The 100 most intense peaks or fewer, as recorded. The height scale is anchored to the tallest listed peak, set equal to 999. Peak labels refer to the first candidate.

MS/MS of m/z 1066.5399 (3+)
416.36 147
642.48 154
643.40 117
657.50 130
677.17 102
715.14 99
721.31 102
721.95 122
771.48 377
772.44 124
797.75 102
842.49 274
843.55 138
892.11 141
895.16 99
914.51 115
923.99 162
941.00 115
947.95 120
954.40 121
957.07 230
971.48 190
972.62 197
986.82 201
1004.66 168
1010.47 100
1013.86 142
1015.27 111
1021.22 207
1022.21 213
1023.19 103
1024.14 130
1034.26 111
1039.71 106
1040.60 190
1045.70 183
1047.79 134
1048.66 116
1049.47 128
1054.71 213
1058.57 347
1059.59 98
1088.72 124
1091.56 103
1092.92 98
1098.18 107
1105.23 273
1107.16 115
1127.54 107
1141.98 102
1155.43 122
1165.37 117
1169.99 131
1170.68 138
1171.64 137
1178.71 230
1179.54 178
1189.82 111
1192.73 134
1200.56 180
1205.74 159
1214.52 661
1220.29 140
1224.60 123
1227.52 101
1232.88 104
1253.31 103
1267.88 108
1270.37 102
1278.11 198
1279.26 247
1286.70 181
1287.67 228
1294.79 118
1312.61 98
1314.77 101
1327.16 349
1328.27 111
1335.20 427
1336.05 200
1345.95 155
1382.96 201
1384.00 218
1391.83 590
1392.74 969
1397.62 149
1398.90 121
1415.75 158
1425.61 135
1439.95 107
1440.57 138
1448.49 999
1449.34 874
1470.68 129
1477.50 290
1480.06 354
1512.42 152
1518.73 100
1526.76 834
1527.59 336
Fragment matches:
416.36,y4
642.48,y6
771.48,y7
842.49,y8
971.48,y9
1058.57,y10
1286.70,y12
1415.75,y13
914.51,y17^2
1214.52,b10
657.50,b11^2
721.31,b13^2
892.11,b16^2
1013.86,b18^2
1178.71,b21^2
1335.20,b24^2
1391.83,b25^2
1448.49,b26^2
1040.60,y10-H2O
772.44,y7+i
843.55,y8+i
1059.59,y10+i
Best hit: RAYNMQEYSAVGAVIEEDLSEAELIIGVK (very high)
Modified residues: none | Formula: C140H225N35O48S | Calculated mass: 3196.5962 Da | Intensity explained: 30% | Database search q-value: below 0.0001 | Stretches of unproven order: R1-A10, V14-E16, G27-K29

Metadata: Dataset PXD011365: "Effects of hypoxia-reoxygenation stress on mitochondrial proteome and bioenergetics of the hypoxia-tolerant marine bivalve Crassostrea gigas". The sample was taken from Magallana gigas. Experimental condition: material: gill mitochondria; extract: phosphoprotein-enriched mitochondrial proteins. The protease used was trypsin. Fragments were measured at unit resolution, so match them within 0.5 m/z.